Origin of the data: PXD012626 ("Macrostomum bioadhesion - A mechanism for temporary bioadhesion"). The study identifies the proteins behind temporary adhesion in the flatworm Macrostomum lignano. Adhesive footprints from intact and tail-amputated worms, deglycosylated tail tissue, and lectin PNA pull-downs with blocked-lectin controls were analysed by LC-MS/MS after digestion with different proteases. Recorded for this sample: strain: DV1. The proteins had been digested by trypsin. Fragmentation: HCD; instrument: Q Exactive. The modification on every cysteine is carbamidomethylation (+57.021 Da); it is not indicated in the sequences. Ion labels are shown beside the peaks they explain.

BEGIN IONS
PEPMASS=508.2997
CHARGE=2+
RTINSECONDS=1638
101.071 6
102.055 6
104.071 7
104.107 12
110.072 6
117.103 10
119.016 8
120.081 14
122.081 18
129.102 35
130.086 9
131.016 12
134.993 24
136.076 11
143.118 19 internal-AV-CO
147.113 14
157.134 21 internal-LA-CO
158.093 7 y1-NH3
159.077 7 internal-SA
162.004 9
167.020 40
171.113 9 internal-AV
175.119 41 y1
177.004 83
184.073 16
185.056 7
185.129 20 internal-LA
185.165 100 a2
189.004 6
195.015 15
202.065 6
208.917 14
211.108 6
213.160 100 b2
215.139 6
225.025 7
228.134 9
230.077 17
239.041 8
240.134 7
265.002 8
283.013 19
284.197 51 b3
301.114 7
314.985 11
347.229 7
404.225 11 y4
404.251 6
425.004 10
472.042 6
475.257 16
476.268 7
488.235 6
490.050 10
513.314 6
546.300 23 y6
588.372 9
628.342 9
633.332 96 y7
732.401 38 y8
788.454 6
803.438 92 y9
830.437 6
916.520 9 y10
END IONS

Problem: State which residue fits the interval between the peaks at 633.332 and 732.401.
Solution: A difference of 99.069 is observed; it matches valine (V), residue mass 99.068.

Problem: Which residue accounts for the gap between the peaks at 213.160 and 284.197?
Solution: They sit 71.037 apart, and that matches alanine (A) (residue mass 71.037).

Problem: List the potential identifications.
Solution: VLAVSAASAAR (confidence 99%)
Likely also present: DNAQLAGSLK, charge 2, m/z 508.77; its peaks: y1 147.113, b2 230.077, b3 301.114, y3 347.229, y4 404.251, y6 588.372